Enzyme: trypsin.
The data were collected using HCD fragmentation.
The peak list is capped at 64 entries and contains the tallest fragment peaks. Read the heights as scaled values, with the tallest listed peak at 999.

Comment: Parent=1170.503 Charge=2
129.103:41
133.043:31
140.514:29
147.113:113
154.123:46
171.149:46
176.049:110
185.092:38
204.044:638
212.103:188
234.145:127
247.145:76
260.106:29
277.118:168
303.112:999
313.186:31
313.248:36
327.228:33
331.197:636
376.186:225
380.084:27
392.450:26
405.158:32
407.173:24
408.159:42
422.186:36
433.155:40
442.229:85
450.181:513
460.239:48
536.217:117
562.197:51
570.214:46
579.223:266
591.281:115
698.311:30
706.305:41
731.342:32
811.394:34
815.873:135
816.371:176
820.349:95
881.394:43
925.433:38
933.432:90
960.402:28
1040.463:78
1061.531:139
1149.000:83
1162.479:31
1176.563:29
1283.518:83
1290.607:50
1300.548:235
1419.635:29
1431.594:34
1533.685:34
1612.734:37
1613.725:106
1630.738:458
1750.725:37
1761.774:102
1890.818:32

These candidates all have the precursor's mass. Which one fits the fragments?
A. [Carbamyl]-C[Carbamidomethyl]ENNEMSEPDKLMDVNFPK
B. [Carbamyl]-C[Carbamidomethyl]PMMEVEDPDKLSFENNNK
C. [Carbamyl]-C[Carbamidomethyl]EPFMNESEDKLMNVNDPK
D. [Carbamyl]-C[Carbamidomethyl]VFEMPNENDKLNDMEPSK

D, sequence [Carbamyl]-C[Carbamidomethyl]VFEMPNENDKLNDMEPSK. Matched b and y ion counts: 2 for A, 2 for B, 2 for C and 22 for D.

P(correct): 90%
What each peak is:
  129.103 y1-H2O
  133.043 Imm-C(cam)
  147.113 y1
  176.049 a1
  185.092 int. PS
  204.044 b1
  212.103 int. PN
  234.145 y2
  247.145 int. VF
  277.118 int. FE
  303.112 b2
  313.186 y3-H2O
  331.197 y3
  376.186 int. VFE
  408.159 int. FEM
  422.186 a3
  442.229 y4-H2O
  450.181 b3
  460.239 y4
  570.214 int. PNEND
  579.223 b4
  591.281 y5
  698.311 int. PNENDK
  706.305 y6
  815.873 y14^2
  816.371 y14^2 13C
  820.349 y7
  881.394 y15^2
  933.432 y8
  1061.531 y9
  1176.563 y10
  1290.607 y11
  1419.635 y12
  1533.685 y13
  1612.734 y14-H2O
  1613.725 y14-NH3
  1630.738 y14
  1761.774 y15
  1890.818 y16